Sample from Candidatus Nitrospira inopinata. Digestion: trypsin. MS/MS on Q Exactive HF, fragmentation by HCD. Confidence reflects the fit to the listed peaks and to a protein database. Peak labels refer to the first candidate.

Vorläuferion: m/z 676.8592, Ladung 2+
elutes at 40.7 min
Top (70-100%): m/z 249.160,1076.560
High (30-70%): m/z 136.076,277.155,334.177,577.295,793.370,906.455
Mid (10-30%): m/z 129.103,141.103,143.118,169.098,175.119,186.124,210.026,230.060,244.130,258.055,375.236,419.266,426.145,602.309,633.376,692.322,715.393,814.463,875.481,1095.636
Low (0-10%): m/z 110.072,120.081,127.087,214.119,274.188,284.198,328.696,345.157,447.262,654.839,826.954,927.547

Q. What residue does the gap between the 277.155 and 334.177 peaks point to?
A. The gap is 57.022, which matches glycine (G), residue mass 57.021.

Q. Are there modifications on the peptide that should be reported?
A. No, none to report.

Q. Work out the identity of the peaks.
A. imm(Y) 136.076; y1 175.119; a2 249.160; b2 277.155; int IGI 284.198; b3 334.177; y3 375.236; a4 419.266; b4 447.262; y5 577.295; y6 692.322; y7 793.370; y8 906.455; y10 1076.560

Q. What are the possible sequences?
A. YIGIITDSDLSR
Confidence: confident, 99%
Runners-up: none found